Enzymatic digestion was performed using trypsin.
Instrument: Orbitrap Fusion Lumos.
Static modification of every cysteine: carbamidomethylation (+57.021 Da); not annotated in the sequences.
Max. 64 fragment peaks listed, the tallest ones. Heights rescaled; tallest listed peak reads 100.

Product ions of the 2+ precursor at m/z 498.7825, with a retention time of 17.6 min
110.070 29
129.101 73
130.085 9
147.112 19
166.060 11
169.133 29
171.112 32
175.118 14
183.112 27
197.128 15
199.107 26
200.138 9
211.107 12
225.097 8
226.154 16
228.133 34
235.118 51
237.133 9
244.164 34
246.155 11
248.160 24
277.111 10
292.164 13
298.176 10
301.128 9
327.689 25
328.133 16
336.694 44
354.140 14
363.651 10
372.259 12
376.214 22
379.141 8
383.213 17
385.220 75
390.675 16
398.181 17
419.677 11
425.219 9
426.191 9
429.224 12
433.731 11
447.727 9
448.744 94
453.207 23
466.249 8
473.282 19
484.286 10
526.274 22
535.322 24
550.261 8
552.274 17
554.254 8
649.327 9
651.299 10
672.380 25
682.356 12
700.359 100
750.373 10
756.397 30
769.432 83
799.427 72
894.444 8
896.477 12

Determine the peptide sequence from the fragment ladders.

The precursor is at m/z 498.7825, its charge is 2+, and its neutral mass is 995.550 Da.

Series: y; read from: C-terminus; start: water plus a proton (19.018):
y1 147.112: +128.094 = K
y2 244.164: +97.052 = P
y3 372.259: +128.095 = K
y4 535.322: +163.063 = Y
y5 672.380: +137.058 = H
y6 769.432: +97.052 = P
From the final y ion to the whole peptide (MH+): 227.13 = a gap that fits A + R, or L/I + N, or Q + V (order open)

These singly charged ions give only part of the sequence: [227.13 Da]PHYKPK.

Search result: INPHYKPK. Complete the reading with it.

227.13 Da is IN, whose residues add up to 227.127.
Its calculated mass is 995.555 Da, and the precursor gives 995.550.

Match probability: 0.99
Annotation:
| m/z | ion |
|---|---|
| 110.070 | immonium H |
| 129.101 | y1-H2O |
| 130.085 | y1-NH3 |
| 147.112 | y1 |
| 200.138 | a2 |
| 211.107 | b2-NH3 |
| 226.154 | y2-H2O |
| 228.133 | b2 |
| 244.164 | y2 |
| 336.694 | y5^2+ |
| 372.259 | y3 |
| 385.220 | y6^2+ |
| 398.181 | PHY internal |
| 429.224 | HYK internal |
| 433.731 | y7-NH3^2+ |
| 526.274 | PHYK internal |
| 535.322 | y4 |
| 672.380 | y5 |
| 769.432 | y6 |